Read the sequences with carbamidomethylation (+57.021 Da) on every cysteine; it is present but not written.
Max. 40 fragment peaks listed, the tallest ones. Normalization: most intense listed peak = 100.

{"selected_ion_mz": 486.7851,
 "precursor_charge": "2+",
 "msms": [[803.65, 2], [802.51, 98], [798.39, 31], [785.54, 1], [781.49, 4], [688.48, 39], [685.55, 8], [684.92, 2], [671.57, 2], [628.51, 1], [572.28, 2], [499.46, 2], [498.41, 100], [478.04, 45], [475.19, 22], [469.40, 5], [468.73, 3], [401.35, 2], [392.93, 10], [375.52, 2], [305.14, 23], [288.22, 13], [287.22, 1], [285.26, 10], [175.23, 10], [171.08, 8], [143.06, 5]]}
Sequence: MLTEPILR - about even
Assigned peaks: 498.41 (y4+) | 478.04 (precursor-H2O++) | 798.39 (b7+) | 305.14 (y5-H2O++) | 475.19 (b4+) | 288.22 (y2+) | 175.23 (y1+) | 685.55 (b6+) | 781.49 (b7-NH3+) | 401.35 (y3+) | 499.46 (y4+ iso1) | 572.28 (b5+)

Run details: Species of origin: Arabidopsis thaliana. Cleaved with trypsin. Which instrument? LTQ Orbitrap. Fragments were measured at unit resolution, so match them within 0.5 m/z.